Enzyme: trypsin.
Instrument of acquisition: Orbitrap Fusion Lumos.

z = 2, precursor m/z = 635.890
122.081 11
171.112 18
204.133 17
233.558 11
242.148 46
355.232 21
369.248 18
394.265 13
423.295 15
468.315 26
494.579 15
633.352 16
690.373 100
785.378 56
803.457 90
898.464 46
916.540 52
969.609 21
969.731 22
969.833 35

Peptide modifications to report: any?
None.

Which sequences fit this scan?
VAALLLGGTSLAGK
P(correct): 99%

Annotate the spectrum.
171.112 -> b2 | 204.133 -> y2 | 242.148 -> b3 | 355.232 -> b4 | 369.248 -> int AALL | 468.315 -> b5 | 633.352 -> y7 | 690.373 -> y8 | 803.457 -> y9 | 916.540 -> y10

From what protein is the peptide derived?
Bifunctional phosphopantothenoylcysteine decarboxylase-phosphopantothenate synthase (SS50377_11314, V6LXQ4), residues 183 to 196.

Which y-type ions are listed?
y2, y7, y8, y9 and y10.